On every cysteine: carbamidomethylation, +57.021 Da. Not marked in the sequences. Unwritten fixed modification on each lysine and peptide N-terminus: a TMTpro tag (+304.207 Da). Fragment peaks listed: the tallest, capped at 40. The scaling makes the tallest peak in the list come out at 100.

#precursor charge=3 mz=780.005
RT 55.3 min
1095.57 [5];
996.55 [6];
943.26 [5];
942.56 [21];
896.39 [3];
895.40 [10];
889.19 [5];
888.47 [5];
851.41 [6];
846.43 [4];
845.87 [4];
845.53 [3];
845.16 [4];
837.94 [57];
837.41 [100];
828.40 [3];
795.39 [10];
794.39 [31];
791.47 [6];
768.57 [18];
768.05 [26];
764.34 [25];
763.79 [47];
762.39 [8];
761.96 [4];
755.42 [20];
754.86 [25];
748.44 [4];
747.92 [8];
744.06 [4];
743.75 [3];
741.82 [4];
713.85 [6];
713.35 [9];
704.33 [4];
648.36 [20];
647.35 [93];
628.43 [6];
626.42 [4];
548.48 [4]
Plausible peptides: {"TCADVDECSTTFPCSQR": "90%"}
Mods: only the fixed ones | Molecular formula: C87[13C]7H149N25[15N]2O36S3 | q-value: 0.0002 | From protein: Prolow-density lipoprotein receptor-related protein 1 (LRP1, Q07954) | Organism: Homo sapiens | Observed mass: 2336.993 Da | Residues the ladder does not order: T1-E7, P13-R17
Matched peaks: {"628.43": "b8(2+)", "647.35": "y5", "648.36": "y5 13C", "713.35": "b10-18(2+)", "763.79": "b11-18(2+)", "794.39": "y6", "795.39": "y6 13C", "837.41": "b12-18(2+)", "846.43": "b12(2+)", "895.40": "y7", "896.39": "y7 13C", "996.55": "y8", "1095.57": "b7"}

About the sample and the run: Sampled organism(s): Homo sapiens. The study examines changes in RNA-binding proteins in malignant pleural mesothelioma using orthogonal organic phase separation (OOPS). Interfaces (RNA-bound proteins) and inputs (total proteome) of three patient-derived mesothelioma cell lines and healthy primary control cells grown under standard conditions were TMT-multiplexed and analysed, with each deposited result covering all cell lines. Protein cleavage by trypsin. The mass spectrometer used was Orbitrap Fusion Lumos, with CID as the fragmentation method. Fragment tolerance: 0.5 m/z.